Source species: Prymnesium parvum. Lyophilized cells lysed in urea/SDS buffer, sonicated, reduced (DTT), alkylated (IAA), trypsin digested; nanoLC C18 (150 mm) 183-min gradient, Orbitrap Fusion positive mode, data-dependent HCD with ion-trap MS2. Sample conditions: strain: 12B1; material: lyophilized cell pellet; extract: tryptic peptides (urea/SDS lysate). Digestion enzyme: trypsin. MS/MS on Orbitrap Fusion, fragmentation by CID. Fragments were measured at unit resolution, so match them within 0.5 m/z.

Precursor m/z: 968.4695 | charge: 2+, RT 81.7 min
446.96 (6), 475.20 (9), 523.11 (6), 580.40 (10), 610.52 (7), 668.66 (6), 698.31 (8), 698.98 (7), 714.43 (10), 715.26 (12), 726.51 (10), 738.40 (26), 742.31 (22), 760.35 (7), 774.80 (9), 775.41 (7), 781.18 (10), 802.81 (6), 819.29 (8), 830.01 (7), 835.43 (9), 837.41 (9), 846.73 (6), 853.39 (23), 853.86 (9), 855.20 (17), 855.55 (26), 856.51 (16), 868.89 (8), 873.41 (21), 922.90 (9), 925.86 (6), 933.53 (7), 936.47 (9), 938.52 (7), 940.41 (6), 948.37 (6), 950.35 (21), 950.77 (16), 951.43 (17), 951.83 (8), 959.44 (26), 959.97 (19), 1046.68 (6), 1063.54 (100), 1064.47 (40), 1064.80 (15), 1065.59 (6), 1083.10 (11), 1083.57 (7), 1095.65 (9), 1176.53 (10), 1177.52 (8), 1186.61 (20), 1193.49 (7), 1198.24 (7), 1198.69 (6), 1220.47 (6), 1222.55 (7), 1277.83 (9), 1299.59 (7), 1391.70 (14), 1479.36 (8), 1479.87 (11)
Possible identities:
#1 LSAGESGGTLPIDSASNFGR - probable, 90%
Modifications: none
Monoisotopic mass: 1934.9334 Da
Mass error: -4.6 ppm
Matched intensity: 44%
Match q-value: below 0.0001
Protein's organism: Prymnesium parvum
Observed mass: 1934.924 Da
Order taken from the database: L1-S2, A3-S6, G7-T9, P11-I12, S14-A15, S16-R20
Fragment ions:
446.96 6 ?
475.20 9 y4-H2O
523.11 6 ?
580.40 10 y5
610.52 7 ?
668.66 6 ?
698.31 8 ?
698.98 7 ?
714.43 10 ?
715.26 12 ?
726.51 10 ?
738.40 26 y7
742.31 22 b9-H2O
760.35 7 b9
774.80 9 ?
775.41 7 ?
781.18 10 ?
802.81 6 ?
819.29 8 ?
830.01 7 ?
835.43 9 y8-H2O
837.41 9 ?
846.73 6 ?
853.39 23 y8
853.86 9 ?
855.20 17 ?
855.55 26 ?
856.51 16 ?
868.89 8 y18^2
873.41 21 b10
922.90 9 ?
925.86 6 ?
933.53 7 ?
936.47 9 ?
938.52 7 ?
940.41 6 ?
948.37 6 y9-H2O
950.35 21 ?
950.77 16 ?
951.43 17 ?
951.83 8 ?
959.44 26 precursor-H2O^2
959.97 19 ?
1046.68 6 ?
1063.54 100 y10
1064.47 40 y10 13C
1064.80 15 ?
1065.59 6 ?
1083.10 11 ?
1083.57 7 b12
1095.65 9 ?
1176.53 10 y11
1177.52 8 y11 13C
1186.61 20 ?
1193.49 7 ?
1198.24 7 ?
1198.69 6 b13
1220.47 6 ?
1222.55 7 ?
1277.83 9 ?
1299.59 7 ?
1391.70 14 y14
1479.36 8 ?
1479.87 11 ?